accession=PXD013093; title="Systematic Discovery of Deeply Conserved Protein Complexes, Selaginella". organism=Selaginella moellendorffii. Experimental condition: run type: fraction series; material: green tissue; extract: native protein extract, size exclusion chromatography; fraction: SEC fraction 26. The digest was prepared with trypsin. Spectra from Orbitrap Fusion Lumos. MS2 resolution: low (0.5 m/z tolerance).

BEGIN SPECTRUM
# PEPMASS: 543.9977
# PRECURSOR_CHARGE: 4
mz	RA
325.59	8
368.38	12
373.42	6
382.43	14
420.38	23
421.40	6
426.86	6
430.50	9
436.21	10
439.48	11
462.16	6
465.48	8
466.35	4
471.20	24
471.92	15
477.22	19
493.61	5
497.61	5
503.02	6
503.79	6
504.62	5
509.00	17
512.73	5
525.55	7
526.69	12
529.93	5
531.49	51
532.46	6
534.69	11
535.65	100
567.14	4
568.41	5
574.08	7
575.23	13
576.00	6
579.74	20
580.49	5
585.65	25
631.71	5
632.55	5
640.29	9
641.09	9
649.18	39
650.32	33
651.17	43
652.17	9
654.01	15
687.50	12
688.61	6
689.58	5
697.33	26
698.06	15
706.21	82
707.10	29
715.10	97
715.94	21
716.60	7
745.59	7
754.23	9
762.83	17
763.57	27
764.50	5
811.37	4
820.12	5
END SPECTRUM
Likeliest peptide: DKQYDLNFKEENNDGSEK (almost certain)
Elemental formula: C91H137N25O37
Explained intensity: 35%
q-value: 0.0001
Interpreted peaks: 382.43 is b(6)++ or y(7)++; 420.38 is y(4); 421.40 is y(4) M+1; 439.48 is b(7)++; 471.20 is y(12)+++ or b(11)+++; 535.65 is y(5) or b(4); 585.65 is b(14)+++; 649.18 is y(11)++; 706.21 is y(12)++ or b(11)++; 762.83 is y(13)++ or b(12)++; 763.57 is y(7) or b(6)